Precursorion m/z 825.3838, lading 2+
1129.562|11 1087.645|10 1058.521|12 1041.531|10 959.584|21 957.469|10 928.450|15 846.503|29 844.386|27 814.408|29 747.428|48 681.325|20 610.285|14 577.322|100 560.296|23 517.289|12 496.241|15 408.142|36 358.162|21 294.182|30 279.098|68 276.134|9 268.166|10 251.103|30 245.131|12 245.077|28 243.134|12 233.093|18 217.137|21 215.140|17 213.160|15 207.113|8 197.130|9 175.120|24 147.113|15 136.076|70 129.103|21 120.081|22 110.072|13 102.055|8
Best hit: YDELATLYANSDFK
Confidence: confident
Mods: none
Elemental formula: C75H108N16O26
Matched intensity: 54%
Bond coverage: 11 of 13
Protein match: Protein disulfide-isomerase (NCU09223, Q7S399)
Location: 395-408
Peak assignments:
1129.562|11[y10] 1087.645|10[unassigned] 1058.521|12[y9] 1041.531|10[unassigned] 959.584|21[unassigned] 957.469|10[y8] 928.450|15[unassigned] 846.503|29[unassigned] 844.386|27[y7] 814.408|29[unassigned] 747.428|48[unassigned] 681.325|20[y6] 610.285|14[y5] 577.322|100[unassigned] 560.296|23[unassigned] 517.289|12[unassigned] 496.241|15[y4] 408.142|36[b3] 358.162|21[DEL internal] 294.182|30[y2] 279.098|68[b2] 276.134|9[unassigned] 268.166|10[unassigned] 251.103|30[a2] 245.131|12[unassigned] 245.077|28[DE internal] 243.134|12[EL internal] 233.093|18[unassigned] 217.137|21[unassigned] 215.140|17[TL internal] 213.160|15[unassigned] 207.113|8[unassigned] 197.130|9[TL-H2O internal] 175.120|24[unassigned] 147.113|15[y1] 136.076|70[immonium Y] 129.103|21[y1-H2O] 120.081|22[immonium F] 110.072|13[unassigned] 102.055|8[immonium E]

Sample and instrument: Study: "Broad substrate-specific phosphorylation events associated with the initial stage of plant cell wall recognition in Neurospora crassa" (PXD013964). The sample originates from Neurospora crassa. Conditions of this sample: strain: FGSC 2489; genotype: wild type; medium: Vogel's salts, pre-grown on 2% sucrose; treatment: cellobiose; dose: 0.5%; time: 2 minute. The protease here was trypsin. The mass spectrometer was Q Exactive.